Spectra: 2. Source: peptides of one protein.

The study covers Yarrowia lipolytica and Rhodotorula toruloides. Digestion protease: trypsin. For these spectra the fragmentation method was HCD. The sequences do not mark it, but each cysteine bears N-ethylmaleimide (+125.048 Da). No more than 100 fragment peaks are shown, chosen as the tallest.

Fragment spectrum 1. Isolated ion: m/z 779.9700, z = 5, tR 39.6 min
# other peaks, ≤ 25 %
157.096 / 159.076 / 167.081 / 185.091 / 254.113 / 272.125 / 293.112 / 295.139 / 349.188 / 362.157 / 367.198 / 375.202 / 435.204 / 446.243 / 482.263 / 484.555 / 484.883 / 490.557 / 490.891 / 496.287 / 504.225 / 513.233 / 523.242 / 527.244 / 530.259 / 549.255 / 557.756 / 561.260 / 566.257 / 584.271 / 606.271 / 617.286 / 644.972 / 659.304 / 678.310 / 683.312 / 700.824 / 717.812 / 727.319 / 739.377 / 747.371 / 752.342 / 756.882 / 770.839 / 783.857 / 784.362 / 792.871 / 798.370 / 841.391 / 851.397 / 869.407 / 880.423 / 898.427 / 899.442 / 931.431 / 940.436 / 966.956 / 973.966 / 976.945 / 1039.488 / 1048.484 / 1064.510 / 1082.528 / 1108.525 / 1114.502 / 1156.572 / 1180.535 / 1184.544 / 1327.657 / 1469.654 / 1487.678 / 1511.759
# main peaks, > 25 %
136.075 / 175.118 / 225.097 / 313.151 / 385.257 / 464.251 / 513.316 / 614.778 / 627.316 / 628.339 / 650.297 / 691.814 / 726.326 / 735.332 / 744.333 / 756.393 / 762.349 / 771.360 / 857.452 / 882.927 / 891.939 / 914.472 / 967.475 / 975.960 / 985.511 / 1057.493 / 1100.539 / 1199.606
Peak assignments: 1100.539 y10, 914.472 y8, 614.778 b12^2+, 735.332 b15-H2O^2+, 650.297 b13^2+, 385.257 y3, 756.393 y6, 136.075 immonium Y, 744.333 b15^2+, 985.511 y9, 891.939 y17^2+, 513.316 y4, 691.814 b14-H2O^2+, 627.316 int. PPPTAY, 628.339 y5, 225.097 b2, 175.118 y1, 1199.606 y11, 1057.493 b21^2+, 975.960 b20^2+, 857.452 y7, 464.251 int. PPPTA, 882.927 y17-H2O^2+, 313.151 int. PSQ, 1469.654 b15-H2O, 1082.528 y10-H2O, 362.157 b3, 1156.572 y22^2+, 966.956 b20-H2O^2+, 254.113 int. PSS-H2O, 700.824 b14^2+, 1487.678 b15, 295.139 int. PSQ-H2O, 747.371 y14-H2O^2+, 1048.484 b21-H2O^2+, 185.091 int. SP, 557.756 b11^2+, 784.362 b16-NH3^2+, 1184.544 b24-NH3^2+, 584.271 int. PSSPSQ, 496.287 y4-NH3, 513.233 b10-H2O^2+, 527.244 int. PSQVD, 167.081 int. SP-H2O, 606.271 b12-NH3^2+, 783.857 b16-H2O^2+, 869.407 b8, 940.436 b19^2+, 367.198 int. PPTA, 739.377 y6-NH3, 841.391 b17^2+, 683.312 b6, 1114.502 b11, 435.204 b8^2+, 792.871 b16^2+, 1511.759 y14, 157.096 int. SP-CO, 1327.657 y12, 931.431 b19-H2O^2+, 159.076 int. SA, 851.397 b8-H2O, 272.125 int. PSS, 561.260 b17^3+
Ranking:
#1 SHHPHSSVSSANATSPPPTAYPSSPSQVDAGTQDQPLR (0.99)

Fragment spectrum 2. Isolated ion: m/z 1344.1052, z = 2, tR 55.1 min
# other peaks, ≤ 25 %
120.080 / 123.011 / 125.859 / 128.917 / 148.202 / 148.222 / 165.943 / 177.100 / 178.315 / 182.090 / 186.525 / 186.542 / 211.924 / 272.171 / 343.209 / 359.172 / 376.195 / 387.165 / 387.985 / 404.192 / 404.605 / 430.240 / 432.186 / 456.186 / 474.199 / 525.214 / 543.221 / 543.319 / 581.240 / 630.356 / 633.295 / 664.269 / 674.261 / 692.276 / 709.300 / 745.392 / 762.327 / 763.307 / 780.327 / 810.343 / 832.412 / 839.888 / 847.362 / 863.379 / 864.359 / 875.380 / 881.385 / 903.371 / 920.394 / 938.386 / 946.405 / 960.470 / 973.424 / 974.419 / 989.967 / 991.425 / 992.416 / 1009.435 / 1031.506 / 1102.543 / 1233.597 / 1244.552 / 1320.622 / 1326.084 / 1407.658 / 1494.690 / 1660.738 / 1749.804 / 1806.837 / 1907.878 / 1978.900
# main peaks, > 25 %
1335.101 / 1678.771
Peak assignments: 1678.771 y17, 1335.101 prec-H2O^2+, 1806.837 y19, 630.356 y6, 1102.543 y11, 272.171 y2, 991.425 b11-H2O, 1907.878 y20, 832.412 y8, 1031.506 y10, 1009.435 b11, 430.240 y4, 1407.658 y14, 1749.804 y18, 387.165 b4-NH3, 960.470 y9, 1320.622 y13, 763.307 b8-NH3, 474.199 b5-NH3, 1494.690 y15, 343.209 y3, 863.379 b9-H2O, 1978.900 y21, 1233.597 y12, 992.416 b11-NH3, 1660.738 y17-H2O, 745.392 y7, 881.385 b9, 839.888 y17^2+, 120.080 immonium F, 780.327 b8, 692.276 b7-NH3, 938.386 b10, 762.327 b8-H2O, 920.394 b10-H2O, 1244.552 y26^2+, 543.319 y5, 709.300 b7, 376.195 a4, 989.967 y21^2+, 864.359 b9-NH3, 404.192 b4, 182.090 b2-H2O
Ranking:
#1 QAGFSSMATGAPSSSSMAAQSDSLSAPR (0.99)

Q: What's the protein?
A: BY PROTMAP: gi|472587919|gb|EMS25415.1| high-glucose-regulated protein 8 [Rhodosporidium toruloides NP11] gi|647401579|emb|CDR47920.1| RHTO0S15e03664g1_1 [Rhodosporidium toruloides] (FGENESH: predicted gene_7.387, A0A0K3CLQ6, Rhodotorula toruloides).

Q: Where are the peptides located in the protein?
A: QAGFSSMATGAPSSSSMAAQSDSLSAPR (8-35), SHHPHSSVSSANATSPPPTAYPSSPSQVDAGTQDQPLR (211-248).

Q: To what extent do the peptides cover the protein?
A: The peptides cover 66 of the 1146 residues, i.e. 6%.